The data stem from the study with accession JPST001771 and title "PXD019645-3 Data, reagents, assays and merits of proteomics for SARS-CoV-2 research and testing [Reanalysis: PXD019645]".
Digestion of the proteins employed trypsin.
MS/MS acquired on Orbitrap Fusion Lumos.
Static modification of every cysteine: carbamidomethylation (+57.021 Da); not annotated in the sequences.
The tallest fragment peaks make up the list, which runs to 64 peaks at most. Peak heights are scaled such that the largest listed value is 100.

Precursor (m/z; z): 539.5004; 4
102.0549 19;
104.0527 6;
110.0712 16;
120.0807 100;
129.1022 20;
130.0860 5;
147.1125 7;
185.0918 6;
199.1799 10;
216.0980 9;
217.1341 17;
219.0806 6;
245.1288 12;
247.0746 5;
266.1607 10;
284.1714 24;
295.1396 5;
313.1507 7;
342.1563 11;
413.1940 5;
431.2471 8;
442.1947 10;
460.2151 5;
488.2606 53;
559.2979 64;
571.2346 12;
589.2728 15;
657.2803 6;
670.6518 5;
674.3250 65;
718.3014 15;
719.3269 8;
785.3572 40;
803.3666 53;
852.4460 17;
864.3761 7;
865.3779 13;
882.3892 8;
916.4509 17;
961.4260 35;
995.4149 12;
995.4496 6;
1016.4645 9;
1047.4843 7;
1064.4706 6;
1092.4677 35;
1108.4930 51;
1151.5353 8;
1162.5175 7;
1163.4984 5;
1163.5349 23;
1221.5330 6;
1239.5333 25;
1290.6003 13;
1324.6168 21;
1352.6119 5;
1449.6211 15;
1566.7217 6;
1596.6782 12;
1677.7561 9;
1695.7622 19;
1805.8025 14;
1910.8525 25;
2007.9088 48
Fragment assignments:
m/z 147.11: y1 +K
m/z 284.17: y2 +H
m/z 488.26: y4 +GF
m/z 559.30: y5 +A
m/z 674.33: y6 +D
m/z 803.37: y7 +E
m/z 916.45: y8 +I
m/z 1047.48: y9 +M
m/z 1162.52: y10 +D
m/z 1290.60: y11 +K
m/z 1566.72: y13 +EF
m/z 1695.76: y14 +E
m/z 1910.85: y16 +SQ
m/z 2007.91: y17 +P
m/z 245.13: b2 +FP
m/z 460.22: b4 +SQ
m/z 718.30: b6 +EE
m/z 865.38: b7 +F
m/z 1108.49: b9 +KD
m/z 1239.53: b10 +M
m/z 1352.61: b11 +I
m/z 1596.68: b13 +ED
m/z 129.10: y1-H2O
m/z 130.09: y1-NH3
m/z 266.16: y2-H2O
m/z 785.36: y7-H2O
m/z 1677.76: y14-H2O
m/z 1805.80: y15-H2O
m/z 995.45: y17-H2O(2+)
m/z 1221.53: b10-H2O
m/z 217.13: a2
m/z 1324.62: a11
m/z 185.09: PS internal
m/z 216.10: SQ internal
m/z 219.08: DM-CO internal
m/z 247.07: DM internal
m/z 295.14: PSQ-H2O internal
m/z 313.15: PSQ internal
m/z 342.16: GFH internal
m/z 413.19: AGFH internal
m/z 442.19: PSQE internal
m/z 571.23: PSQEE internal
m/z 102.05: E immonium
m/z 104.05: M immonium
m/z 110.07: H immonium
m/z 120.08: F immonium
What it could be:
- FPSQEEFKDMIEDAGFHK [0.99]
Mods: none | Theoretical neutral mass: 2153.9728 Da | Mass error: -0.1 ppm | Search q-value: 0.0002 | Observed mass: 2153.972 Da